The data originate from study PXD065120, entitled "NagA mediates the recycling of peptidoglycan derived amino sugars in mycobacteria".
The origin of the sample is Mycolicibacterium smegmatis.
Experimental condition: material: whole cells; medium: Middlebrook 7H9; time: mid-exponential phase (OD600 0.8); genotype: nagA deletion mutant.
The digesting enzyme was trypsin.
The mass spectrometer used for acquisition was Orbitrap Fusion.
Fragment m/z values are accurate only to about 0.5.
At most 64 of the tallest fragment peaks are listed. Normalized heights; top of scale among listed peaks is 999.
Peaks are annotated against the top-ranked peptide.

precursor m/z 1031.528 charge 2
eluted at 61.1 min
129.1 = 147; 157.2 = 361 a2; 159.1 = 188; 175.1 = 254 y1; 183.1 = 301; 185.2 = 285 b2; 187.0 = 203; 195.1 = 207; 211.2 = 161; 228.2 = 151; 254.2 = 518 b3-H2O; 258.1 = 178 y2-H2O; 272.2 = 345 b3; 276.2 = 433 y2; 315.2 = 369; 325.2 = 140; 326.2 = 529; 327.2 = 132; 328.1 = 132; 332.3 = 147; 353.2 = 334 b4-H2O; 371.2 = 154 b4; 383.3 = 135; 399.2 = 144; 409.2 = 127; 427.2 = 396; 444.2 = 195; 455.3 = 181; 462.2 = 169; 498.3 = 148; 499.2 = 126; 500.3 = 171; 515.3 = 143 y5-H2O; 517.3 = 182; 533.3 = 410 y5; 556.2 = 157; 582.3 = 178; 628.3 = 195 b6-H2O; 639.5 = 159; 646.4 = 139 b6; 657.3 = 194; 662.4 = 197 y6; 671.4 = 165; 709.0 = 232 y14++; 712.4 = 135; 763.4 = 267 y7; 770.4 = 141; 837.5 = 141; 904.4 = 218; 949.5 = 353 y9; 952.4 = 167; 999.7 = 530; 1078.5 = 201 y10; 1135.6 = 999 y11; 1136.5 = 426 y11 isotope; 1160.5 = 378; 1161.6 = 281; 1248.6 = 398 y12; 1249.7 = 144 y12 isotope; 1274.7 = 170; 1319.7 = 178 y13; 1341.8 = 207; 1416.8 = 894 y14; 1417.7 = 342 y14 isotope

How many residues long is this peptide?
It has 20 residues.

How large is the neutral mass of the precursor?
2061.041 Da, which is the difference m/z − 1.00728 multiplied by 2.

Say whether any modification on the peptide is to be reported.
The answer is yes: oxidation on M6.

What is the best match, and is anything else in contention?
  AISVQM(ox)PALGESVTEGTVTR [near certain]